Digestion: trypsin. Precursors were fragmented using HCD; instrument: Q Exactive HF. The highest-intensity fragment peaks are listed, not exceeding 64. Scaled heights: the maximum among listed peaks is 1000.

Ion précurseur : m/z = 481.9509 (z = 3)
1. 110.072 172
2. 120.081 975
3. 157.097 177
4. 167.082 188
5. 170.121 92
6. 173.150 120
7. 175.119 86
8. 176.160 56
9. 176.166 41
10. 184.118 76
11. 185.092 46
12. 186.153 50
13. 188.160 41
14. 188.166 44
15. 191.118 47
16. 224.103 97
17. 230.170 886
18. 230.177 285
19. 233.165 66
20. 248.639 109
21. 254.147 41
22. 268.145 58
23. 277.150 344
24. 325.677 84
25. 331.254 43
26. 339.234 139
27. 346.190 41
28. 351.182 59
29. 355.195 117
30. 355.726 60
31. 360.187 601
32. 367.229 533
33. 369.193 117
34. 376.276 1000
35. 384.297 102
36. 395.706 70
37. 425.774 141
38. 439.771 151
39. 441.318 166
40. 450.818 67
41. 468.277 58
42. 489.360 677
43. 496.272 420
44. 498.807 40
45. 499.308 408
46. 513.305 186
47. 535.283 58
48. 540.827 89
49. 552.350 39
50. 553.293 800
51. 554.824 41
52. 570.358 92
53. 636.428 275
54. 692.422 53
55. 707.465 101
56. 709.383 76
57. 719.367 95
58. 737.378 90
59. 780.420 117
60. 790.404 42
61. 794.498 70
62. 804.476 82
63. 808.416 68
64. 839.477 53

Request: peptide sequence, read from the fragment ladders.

A neutral mass of 1442.831 Da follows from the precursor at m/z 481.9509 with charge 3+.

The y series goes from the C-terminus, and its starting value is water plus a proton (19.018):
y1 376.276: +357.258 = K(+229.16)
y2 489.360: +113.084 = L/I
y3 636.428: +147.068 = F
y4 707.465: +71.037 = A
y5 794.498: +87.033 = S
Delta (MH+ - last y): 649.34 = a gap, left open

b series, N-terminal end first, starting from the mass of a proton (1.007):
b1 367.229: +366.222 = H with the terminal +229.16
b2 496.272: +129.043 = E
b3 553.293: +57.021 = G
b5 737.378: +184.085 = a gap consistent with P + S
b6 808.416: +71.038 = A
Last b ion to whole peptide (MH+, less water): 617.41 = a gap, left open

Given the precursor mass, the b ion at 553.293 and the y ion at 794.498 break bonds that are 97.05 apart: P

For the matched peptide, [+229.1629]-HEGPSAFLK[+229.1629], the calculated mass is 1442.829 Da. The masses do not tell L from I, so that choice is not read from the ladders.

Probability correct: 99%
Peak assignments: immonium H at 110.072; immonium F at 120.081; internal-PS-CO at 157.097; internal-PS-H2O at 167.082; b(1)++ at 184.118; internal-PS at 185.092; tag ion at 230.170; b(2)++ at 248.639; b(3)-H2O++ at 268.145; b(3)++ at 277.150; b(4)++ at 325.677; a(1)+ at 339.234; b(5)-H2O++ at 360.187; b(1)+ at 367.229; b(5)++ at 369.193; y(1)+ at 376.276; b(6)-H2O++ at 395.706; a(2)+ at 468.277; y(2)+ at 489.360; b(2)+ at 496.272; b(3)-H2O+ at 535.283; b(3)+ at 553.293; y(3)+ at 636.428; y(4)+ at 707.465; a(5)+ at 709.383; b(5)-H2O+ at 719.367; b(5)+ at 737.378; a(6)+ at 780.420; b(6)-H2O+ at 790.404; y(5)+ at 794.498; b(6)+ at 808.416